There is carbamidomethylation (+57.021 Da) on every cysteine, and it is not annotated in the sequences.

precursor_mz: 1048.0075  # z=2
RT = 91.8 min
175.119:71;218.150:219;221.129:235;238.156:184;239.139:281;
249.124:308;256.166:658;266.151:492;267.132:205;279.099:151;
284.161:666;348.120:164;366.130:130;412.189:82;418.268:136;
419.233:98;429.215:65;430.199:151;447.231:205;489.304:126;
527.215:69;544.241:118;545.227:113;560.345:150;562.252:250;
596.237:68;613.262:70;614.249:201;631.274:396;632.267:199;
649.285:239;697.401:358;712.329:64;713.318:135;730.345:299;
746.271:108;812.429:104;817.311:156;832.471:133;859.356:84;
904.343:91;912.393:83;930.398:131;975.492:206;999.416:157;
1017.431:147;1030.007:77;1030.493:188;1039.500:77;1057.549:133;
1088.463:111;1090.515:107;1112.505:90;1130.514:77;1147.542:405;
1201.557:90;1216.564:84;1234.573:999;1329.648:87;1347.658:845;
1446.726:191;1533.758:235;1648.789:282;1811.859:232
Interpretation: (ac)-QLYDSVISGDYDHAASIAK
Chance of being right: 0.35
Also possible: something else [0.65]
Measured neutral mass: 2094.000 Da
Fragment annotation:
y2: 218.150
y4: 418.268
y5: 489.304
y6: 560.345
y7: 697.401
y8: 812.429
y9: 975.492
y10: 1090.515
y11: 1147.542
y12: 1234.573
y13: 1347.658
y14: 1446.726
y15: 1533.758
y16: 1648.789
y17: 1811.859
b2: 284.161
b4: 562.252
b5: 649.285
y11-NH3: 1130.514
y12-H2O: 1216.564
y13-H2O: 1329.648
b2-H2O: 266.151
b2-NH3: 267.132
b3-H2O: 429.215
b3-NH3: 430.199
b4-H2O: 544.241
b4-NH3: 545.227
b5-H2O: 631.274
b6-H2O: 730.345
a2: 256.166
a3: 419.233
prec-NH3++: 1039.500
int YD: 279.099
int YDS-H2O: 348.120
int YDS: 366.130

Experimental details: The sample originates from Bombyx mori. Experimental condition: material: whole animal; time: pupa, day 3 post-pupation; stage: pupa. Digestion was done with trypsin. Spectra were acquired by HCD fragmentation; the instrument was Orbitrap Exploris 480.